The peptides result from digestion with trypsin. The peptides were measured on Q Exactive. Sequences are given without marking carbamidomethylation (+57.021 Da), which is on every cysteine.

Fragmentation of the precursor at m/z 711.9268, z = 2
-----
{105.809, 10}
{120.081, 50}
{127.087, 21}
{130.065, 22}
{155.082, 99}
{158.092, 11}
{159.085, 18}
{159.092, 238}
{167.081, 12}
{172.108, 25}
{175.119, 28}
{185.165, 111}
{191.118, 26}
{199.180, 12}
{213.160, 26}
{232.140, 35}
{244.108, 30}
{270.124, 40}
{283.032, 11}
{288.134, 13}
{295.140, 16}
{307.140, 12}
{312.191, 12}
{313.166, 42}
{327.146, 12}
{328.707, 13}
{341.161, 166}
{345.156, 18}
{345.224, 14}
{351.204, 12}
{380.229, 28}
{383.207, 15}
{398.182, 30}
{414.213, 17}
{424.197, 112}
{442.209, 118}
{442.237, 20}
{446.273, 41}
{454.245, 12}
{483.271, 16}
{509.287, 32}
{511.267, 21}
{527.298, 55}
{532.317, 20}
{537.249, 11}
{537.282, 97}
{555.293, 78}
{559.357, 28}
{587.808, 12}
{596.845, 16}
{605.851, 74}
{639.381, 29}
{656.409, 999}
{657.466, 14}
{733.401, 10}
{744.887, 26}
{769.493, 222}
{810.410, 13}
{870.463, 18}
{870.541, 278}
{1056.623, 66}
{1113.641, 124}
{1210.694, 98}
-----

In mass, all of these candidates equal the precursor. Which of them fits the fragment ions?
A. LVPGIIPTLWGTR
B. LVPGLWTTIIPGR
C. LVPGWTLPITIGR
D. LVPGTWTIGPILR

Best fit: C

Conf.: high, 99%
Peak assignments:
m/z 656.41: y6+
m/z 870.54: y8+
m/z 159.09: W immonium
m/z 769.49: y7+
m/z 341.16: internal-PGW
m/z 1113.64: y10+
m/z 442.21: internal-PGWT
m/z 185.17: a2+
m/z 155.08: internal-PG
m/z 1210.69: y11+
m/z 555.29: internal-PGWTL
m/z 605.85: y11++
m/z 1056.62: y9+
m/z 446.27: y4+
m/z 270.12: internal-WT-H2O
m/z 232.14: y2+
m/z 244.11: internal-GW
m/z 639.38: y6-NH3+
m/z 175.12: y1+
m/z 559.36: y5+
m/z 213.16: b2+
m/z 127.09: internal-PG-CO
m/z 345.16: internal-GWT
m/z 596.85: y11-H2O++
m/z 345.22: y3+
m/z 328.71: y6++
m/z 288.13: internal-WT
m/z 312.19: internal-TLP
m/z 327.15: internal-GWT-H2O
m/z 158.09: y1-NH3+